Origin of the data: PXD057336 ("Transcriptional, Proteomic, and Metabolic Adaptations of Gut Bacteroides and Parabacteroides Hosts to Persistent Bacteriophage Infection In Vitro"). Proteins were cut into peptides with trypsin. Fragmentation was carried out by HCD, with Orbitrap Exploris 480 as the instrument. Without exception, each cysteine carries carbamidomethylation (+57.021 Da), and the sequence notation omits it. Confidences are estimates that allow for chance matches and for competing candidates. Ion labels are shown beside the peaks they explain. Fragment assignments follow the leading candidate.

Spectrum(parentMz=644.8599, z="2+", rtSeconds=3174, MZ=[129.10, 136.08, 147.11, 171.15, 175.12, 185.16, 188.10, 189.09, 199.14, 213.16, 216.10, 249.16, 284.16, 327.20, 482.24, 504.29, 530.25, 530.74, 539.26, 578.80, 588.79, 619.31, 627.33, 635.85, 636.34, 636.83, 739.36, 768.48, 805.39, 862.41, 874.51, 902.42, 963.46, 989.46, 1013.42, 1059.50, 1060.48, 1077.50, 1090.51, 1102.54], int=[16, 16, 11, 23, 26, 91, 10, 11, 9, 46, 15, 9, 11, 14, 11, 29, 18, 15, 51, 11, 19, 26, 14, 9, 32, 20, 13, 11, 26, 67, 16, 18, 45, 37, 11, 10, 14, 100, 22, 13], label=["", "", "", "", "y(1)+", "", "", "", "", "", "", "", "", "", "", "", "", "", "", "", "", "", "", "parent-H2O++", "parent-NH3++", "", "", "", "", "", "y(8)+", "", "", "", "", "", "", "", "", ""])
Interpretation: NGSRPTFLLGAR
Posterior probability: 60%
Neutral mass: 1287.705 Da
Apparently also in the isolation window: STLSYDYVNTK [z=2] - 147.11 is y(1)+, 189.09 is b(2)+, 739.36 is y(6)+, 902.42 is y(7)+, 989.46 is y(8)+, 1102.54 is y(9)+